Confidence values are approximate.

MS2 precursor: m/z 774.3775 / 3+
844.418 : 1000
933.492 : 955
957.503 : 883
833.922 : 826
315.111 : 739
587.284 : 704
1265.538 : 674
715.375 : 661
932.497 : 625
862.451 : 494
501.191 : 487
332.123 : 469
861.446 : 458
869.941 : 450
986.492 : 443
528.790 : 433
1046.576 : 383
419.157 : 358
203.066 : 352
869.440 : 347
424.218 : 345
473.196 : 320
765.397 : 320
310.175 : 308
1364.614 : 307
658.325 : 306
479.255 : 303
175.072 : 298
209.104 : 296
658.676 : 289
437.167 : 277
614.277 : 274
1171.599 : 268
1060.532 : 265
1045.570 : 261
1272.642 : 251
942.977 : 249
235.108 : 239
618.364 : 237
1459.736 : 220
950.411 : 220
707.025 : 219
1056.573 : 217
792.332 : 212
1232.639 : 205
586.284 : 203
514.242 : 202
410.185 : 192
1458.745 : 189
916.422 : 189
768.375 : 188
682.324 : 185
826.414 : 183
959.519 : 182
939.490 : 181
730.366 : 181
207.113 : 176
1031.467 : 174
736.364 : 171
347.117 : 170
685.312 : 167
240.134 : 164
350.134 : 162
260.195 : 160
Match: DSFSFAHASVTDVLEKYNYK
Reliability: 0.99
Modified residues: none
Formula: C106H153N25O34
Error: +4.1 ppm
Share of listed intensity explained: 60%
Cleavages seen: 16 of 19
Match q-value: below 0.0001
Measured neutral mass: 2320.111 Da
Fragment ions: a2 (175.072) | b2 (203.066) | internal SF-CO (207.113) | internal AH (209.104) | internal SF (235.108) | y2 (310.175) | b3-H2O (332.123) | b3 (350.134) | b4-H2O (419.157) | y3 (424.218) | b4 (437.167) | y7 2+ (479.255) | y8 2+ (528.790) | y4 (587.284) | y18 3+ (707.025) | y5 (715.375) | y13 2+ (765.397) | p-H2O 3+ (768.375) | b7 (792.332) | y6-H2O (826.414) | y14 2+ (833.922) | y6 (844.418) | y15 2+ (869.440) | y15 2+ isotope (869.941) | y7-H2O (939.490) | y16 2+ (942.977) | y7 (957.503) | y17 2+ (986.492) | b10-H2O (1031.467) | y8 (1056.573) | y9 (1171.599) | b12 (1265.538) | y10 (1272.642) | b13 (1364.614) | y12 (1458.745) | y12 isotope (1459.736)

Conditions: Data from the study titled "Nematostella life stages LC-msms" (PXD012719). The sample comes from Nematostella vectensis. The sample was digested using trypsin. Measured on Q Exactive (HCD).